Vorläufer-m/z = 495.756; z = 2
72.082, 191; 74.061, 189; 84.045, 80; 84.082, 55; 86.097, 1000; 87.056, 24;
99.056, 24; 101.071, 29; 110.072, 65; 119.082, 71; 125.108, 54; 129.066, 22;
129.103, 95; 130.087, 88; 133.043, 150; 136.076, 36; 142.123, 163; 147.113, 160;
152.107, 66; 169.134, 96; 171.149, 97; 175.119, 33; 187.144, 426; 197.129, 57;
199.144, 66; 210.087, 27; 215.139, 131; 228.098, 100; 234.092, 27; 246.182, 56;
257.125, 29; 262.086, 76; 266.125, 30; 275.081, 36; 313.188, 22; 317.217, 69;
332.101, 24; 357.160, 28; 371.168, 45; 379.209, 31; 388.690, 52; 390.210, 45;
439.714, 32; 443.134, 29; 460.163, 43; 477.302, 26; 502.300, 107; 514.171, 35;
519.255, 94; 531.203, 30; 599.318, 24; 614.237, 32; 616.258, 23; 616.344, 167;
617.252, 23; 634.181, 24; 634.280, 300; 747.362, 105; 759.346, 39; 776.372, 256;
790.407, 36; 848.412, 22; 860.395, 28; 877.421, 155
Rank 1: LTC[+57.0215]NGQAVK
Confidence: confident
Modifications: carbamidomethylation on C3
Formula: C40H71N13O14S
Calculated monoisotopic mass: 989.4964 Da
Matched intensity: 68%
Bonds covered: 7 of 8
Measured neutral mass: 989.497 Da
Order not shown by the fragments: G5-Q6
Fragment assignments: {"72.082": "imm V", "74.061": "imm T", "84.045": "imm Q-NH3", "84.082": "imm K-NH3", "86.097": "imm L/I", "87.056": "imm N", "101.071": "imm Q", "129.103": "y1-H2O", "130.087": "y1-NH3", "133.043": "imm C(cam)", "147.113": "y1", "187.144": "a2", "197.129": "b2-H2O", "215.139": "b2", "234.092": "TC[+57.0215]-CO internal", "246.182": "y2", "257.125": "GQA internal", "262.086": "TC[+57.0215] internal", "275.081": "C[+57.0215]N internal", "317.217": "y3", "332.101": "C[+57.0215]NG internal", "357.160": "b3-H2O", "371.168": "NGQA internal", "388.690": "y7^2", "460.163": "C[+57.0215]NGQ internal", "502.300": "y5", "599.318": "y6-NH3", "616.344": "y6", "759.346": "y7-NH3", "776.372": "y7", "860.395": "y8-NH3", "877.421": "y8"}
Likely interfering peptide: GSTIDESQR, charge 2, m/z 496.74; its peaks: y1 175.119, y3 390.210, y4 519.255, y5 634.280, y6 747.362, y7 848.412

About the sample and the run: Digestion of the proteins employed trypsin. MS/MS fragmentation: HCD.